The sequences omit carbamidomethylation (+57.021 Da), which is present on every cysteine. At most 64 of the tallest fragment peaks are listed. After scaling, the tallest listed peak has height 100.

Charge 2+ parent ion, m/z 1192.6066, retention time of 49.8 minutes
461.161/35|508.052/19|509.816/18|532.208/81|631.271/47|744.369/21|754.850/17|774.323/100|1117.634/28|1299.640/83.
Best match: (-17.03)-QYADAVIEVLPTTLIPDDNEGK [90%]
PTMs: cyclisation to pyroglutamate on the N-terminus | Bonds covered: 6 of 21 | Species: Arabidopsis thaliana | Observed mass: 2383.199 Da | Residues the ladder does not order: Q1-D4, E8-L10, P11-I15, P16-K22
Peaks accounted for:
  461.161 b4
  532.208 b5
  631.271 b6
  744.369 b7
  774.323 y7
  1299.640 y12

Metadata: Derived from Arabidopsis thaliana. The sample: material: rosette leaf, StrepTactin affinity eluate. Protease for the digest: trypsin. Note that the instrument was Q Exactive.